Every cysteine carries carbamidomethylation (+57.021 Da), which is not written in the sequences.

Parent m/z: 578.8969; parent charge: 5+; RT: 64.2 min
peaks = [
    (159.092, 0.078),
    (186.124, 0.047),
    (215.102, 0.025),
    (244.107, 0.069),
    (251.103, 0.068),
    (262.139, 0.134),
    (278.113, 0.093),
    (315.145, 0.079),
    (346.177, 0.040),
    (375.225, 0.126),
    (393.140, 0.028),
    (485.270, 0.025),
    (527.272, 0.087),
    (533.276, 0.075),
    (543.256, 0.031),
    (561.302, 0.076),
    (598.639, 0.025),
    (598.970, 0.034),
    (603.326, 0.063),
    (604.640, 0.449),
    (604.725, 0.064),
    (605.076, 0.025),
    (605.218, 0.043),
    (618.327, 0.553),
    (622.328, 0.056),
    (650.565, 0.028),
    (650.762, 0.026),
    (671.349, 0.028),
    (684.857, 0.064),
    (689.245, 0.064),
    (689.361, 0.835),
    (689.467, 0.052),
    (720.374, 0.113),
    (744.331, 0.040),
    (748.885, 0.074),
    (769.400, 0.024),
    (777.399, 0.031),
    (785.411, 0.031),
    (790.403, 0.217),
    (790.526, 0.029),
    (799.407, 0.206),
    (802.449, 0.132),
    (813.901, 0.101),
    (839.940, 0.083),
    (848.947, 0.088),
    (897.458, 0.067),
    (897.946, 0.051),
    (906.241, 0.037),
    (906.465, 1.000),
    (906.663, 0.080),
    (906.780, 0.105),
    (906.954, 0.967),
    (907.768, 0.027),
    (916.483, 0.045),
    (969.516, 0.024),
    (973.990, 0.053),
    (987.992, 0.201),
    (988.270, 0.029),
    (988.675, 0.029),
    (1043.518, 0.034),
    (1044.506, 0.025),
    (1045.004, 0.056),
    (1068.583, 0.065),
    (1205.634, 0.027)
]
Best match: GKVEAHFSLVHYAGTVDYNIAGWLDK
Confidence: near certain, 99%
Modified residues: none | Theoretical neutral mass: 2889.4450 Da | Mass error: +1.1 ppm | Backbone bonds with an ion: 20 of 25 | Protein match: Myosin-1 (Myh1, Q5SX40) | Taxon: Mus musculus | Order not shown by the fragments: G1-K2, V3-A5, S8-L9, D25-K26
Peak annotations: 159.092 (imm W), 186.124 (b2), 215.102 (internal VD), 244.107 (internal GW), 262.139 (y2), 278.113 (internal YN), 315.145 (internal AGW), 375.225 (y3), 393.140 (internal DYN), 485.270 (b5), 533.276 (b15(3+)), 561.302 (y4), 603.326 (b11(2+)), 604.640 (b17(3+)), 618.327 (y5), 622.328 (b6), 671.349 (y6-H2O), 684.857 (b12(2+)), 689.361 (y6), 720.374 (b13(2+)), 748.885 (b14(2+)), 769.400 (b7), 777.399 (b22(3+)), 785.411 (y7-NH3), 790.403 (b15-H2O(2+)), 799.407 (b15(2+)), 802.449 (y7), 839.940 (b16-H2O(2+)), 848.947 (b16(2+)), 897.458 (b17-H2O(2+)), 897.946 (b17-NH3(2+)), 906.465 (b17(2+)), 916.483 (y8), 969.516 (b9), 987.992 (b18(2+)), 1045.004 (b19(2+)), 1068.583 (b10), 1205.634 (b11)

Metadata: The sample is from Mus musculus. Tibialis anterior muscles pooled per group (3-6 mice), proteins extracted and trypsin digested, diGly (K-ε-GG) peptides enriched with the PTMScan Ubiquitin Remnant Motif kit, LC-MS/MS on Orbitrap Fusion Lumos. Digestion: trypsin. MS2 spectra: HCD, acquired on Orbitrap Fusion Lumos.